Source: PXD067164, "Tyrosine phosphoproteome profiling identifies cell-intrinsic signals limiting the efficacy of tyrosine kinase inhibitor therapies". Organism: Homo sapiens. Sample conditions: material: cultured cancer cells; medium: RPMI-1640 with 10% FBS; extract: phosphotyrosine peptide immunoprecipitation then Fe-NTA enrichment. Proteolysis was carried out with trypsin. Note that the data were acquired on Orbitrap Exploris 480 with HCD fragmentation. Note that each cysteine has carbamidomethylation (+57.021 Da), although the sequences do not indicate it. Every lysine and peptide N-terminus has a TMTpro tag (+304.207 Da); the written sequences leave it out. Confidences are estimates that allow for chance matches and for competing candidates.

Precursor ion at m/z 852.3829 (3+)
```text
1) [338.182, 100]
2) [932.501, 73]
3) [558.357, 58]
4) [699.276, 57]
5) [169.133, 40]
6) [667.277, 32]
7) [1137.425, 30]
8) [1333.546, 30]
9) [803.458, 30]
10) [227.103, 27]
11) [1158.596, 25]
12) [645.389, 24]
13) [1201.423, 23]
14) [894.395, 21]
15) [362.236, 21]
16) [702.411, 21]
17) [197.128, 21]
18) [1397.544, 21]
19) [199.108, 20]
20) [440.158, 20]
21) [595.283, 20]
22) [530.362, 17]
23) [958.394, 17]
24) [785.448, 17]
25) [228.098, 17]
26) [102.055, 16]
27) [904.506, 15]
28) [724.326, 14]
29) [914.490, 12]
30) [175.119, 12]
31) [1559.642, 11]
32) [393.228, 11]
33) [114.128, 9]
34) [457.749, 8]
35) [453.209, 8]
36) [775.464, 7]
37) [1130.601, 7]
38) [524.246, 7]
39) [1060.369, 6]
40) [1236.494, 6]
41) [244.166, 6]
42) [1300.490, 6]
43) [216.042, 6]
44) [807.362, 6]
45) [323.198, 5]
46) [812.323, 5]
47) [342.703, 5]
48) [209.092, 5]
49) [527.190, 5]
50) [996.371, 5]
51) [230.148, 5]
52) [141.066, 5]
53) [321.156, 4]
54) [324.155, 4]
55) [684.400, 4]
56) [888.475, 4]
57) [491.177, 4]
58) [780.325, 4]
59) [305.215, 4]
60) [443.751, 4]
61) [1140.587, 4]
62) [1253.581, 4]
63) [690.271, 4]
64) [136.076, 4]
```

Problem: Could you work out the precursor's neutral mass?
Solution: Subtract 1.00728 from the m/z and multiply the result by 3: 2554.127 Da.

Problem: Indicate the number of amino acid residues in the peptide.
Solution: Residue count: 20.

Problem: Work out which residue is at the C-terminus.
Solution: Arginine, R.

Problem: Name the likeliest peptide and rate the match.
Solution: GPVSGTEPEPVY(ph)SM(ox)EAADYR (confidence 99%)

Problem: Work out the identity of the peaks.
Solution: 102.06 [immonium E], 136.08 [immonium Y], 169.13 [internal PV-28], 175.12 [y(1)], 197.13 [internal PV], 199.11 [internal EP-28], 209.09 [internal EP-18], 216.04 [immonium Y(ph)], 227.10 [internal EP], 305.22 [whole tag], 321.16 [y(2)-17], 324.16 [internal PEP], 338.18 [y(2)], 362.24 [b(1)], 440.16 [internal PVY(ph)], 453.21 [y(3)], 524.25 [y(4)], 527.19 [internal PVY(ph)S], 530.36 [a(3)], 558.36 [b(3)], 595.28 [y(5)], 645.39 [b(4)], 667.28 [y(11)-64(2+)], 684.40 [b(5)-18], 690.27 [y(11)-18(2+)], 699.28 [y(11)(2+)], 702.41 [b(5)], 724.33 [y(6)], 775.46 [a(6)], 780.33 [y(13)-64(2+)], 785.45 [b(6)-18], 803.46 [b(6)], 807.36 [y(7)-64], 812.32 [y(13)(2+)], 894.40 [y(8)-64], 904.51 [a(7)], 914.49 [b(7)-18], 932.50 [b(7)], 958.39 [y(8)], 1130.60 [a(9)], 1137.43 [y(9)-64], 1140.59 [b(9)-18], 1158.60 [b(9)], 1201.42 [y(9)], 1236.49 [y(10)-64], 1300.49 [y(10)], 1333.55 [y(11)-64], 1397.54 [y(11)], 1559.64 [y(13)-64]

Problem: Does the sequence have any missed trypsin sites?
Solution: Missed sites: 0.

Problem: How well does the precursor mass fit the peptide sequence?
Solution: Taking 852.3826 as the calculated m/z, the error equals +0.4 ppm.

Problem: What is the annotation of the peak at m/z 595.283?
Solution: Ion: y(5). m/z: 595.283. Corresponds to the last 5 residues (AADYR), charge 1+.

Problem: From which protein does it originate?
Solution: Src substrate cortactin (CTTN, Q14247), residues 435 to 454.